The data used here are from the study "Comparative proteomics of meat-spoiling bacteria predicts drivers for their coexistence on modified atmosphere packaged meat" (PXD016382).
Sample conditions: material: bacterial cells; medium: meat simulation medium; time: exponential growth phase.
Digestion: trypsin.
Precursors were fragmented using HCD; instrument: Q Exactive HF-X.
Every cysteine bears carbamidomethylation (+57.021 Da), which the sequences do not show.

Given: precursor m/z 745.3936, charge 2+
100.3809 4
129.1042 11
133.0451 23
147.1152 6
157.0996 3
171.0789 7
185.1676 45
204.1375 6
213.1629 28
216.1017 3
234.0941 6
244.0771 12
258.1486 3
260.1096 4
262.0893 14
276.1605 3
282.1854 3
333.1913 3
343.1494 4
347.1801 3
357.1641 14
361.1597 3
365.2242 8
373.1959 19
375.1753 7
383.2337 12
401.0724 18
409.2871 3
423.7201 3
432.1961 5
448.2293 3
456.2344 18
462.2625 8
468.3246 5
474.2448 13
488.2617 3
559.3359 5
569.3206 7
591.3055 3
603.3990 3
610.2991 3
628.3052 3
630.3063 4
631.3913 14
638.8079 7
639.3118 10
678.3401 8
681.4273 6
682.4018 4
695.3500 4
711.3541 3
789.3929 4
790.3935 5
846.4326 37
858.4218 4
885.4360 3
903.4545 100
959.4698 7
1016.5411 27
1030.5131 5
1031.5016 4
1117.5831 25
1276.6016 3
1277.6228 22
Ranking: {"IVCTIGPASESVEK": "almost certain"}
Elemental formula: C63H108N16O23S
Backbone bonds with an ion: 10 of 13
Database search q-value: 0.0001
From protein: Pyruvate kinase (pyk, A0A1D2LXA8)
Protein's organism: Brochothrix thermosphacta
Observed mass: 1488.773 Da
Annotated peaks: 129.1042 = y1-H2O, 133.0451 = C(cam) immonium, 147.1152 = y1, 185.1676 = a2, 213.1629 = b2, 234.0941 = int(CT-CO), 244.0771 = int(CT-H2O), 258.1486 = y2-H2O, 260.1096 = int(VC), 262.0893 = int(CT), 276.1605 = y2, 343.1494 = int(VCT-H2O), 357.1641 = int(CTI-H2O), 361.1597 = int(VCT), 373.1959 = b3, 375.1753 = int(CTI), 423.7201 = y8 2+, 432.1961 = int(CTIG), 456.2344 = b4-H2O, 462.2625 = y4, 474.2448 = b4, 569.3206 = b5-H2O, 591.3055 = y5, 630.3063 = y12-H2O 2+, 639.3118 = y12 2+, 678.3401 = y6, 846.4326 = y8, 885.4360 = y9-H2O, 903.4545 = y9, 1016.5411 = y10, 1117.5831 = y11, 1277.6228 = y12